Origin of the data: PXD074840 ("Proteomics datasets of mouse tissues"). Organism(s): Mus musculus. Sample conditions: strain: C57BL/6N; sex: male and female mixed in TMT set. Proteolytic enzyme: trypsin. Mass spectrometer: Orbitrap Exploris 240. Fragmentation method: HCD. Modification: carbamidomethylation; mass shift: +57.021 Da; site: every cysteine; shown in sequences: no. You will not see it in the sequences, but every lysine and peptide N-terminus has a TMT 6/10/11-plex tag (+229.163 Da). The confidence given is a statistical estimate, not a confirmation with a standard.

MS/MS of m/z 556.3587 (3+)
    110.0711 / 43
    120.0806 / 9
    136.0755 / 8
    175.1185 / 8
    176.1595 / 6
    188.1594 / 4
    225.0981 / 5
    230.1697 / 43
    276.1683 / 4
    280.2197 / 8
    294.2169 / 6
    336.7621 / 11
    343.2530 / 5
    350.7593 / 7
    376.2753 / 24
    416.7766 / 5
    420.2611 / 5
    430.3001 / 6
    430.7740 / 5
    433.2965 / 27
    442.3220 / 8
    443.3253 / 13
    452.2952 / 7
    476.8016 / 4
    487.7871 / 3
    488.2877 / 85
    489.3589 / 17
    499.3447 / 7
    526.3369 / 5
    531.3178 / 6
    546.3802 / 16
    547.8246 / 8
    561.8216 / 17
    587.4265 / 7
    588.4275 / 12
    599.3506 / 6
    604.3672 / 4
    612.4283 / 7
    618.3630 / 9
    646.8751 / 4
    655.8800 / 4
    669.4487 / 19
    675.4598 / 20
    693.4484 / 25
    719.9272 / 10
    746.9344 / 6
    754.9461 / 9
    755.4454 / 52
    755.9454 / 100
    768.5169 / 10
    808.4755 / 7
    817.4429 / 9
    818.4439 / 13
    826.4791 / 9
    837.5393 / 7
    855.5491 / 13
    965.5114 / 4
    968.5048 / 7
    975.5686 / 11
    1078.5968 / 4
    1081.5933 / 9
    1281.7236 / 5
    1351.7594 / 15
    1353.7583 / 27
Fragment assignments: y1 +K (376.28); y2 +L (489.36); y3 +V (588.43); y4 +S (675.46); b1 +L (343.25); b2 +V (442.32); b3 +G (499.34); b4 +L (612.43); b5 +G (669.45); b6 +V (768.52); b7 +S (855.55); y10-H2O++ (604.37); b7-H2O (837.54); b9-H2O++ (531.32); immonium H (110.07); cleaved tag (230.17)
Best match: LVGLGVSHSVLK (99%)
PTMs: only the fixed ones; Error: -0.3 ppm; Cleavages seen: 11 of 11; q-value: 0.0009; Protein: Cytochrome b-c1 complex subunit 2, mitochondrial (Uqcrc2, Q9DB77); Residues: 220-231; Cleavage: one end was not made by the enzyme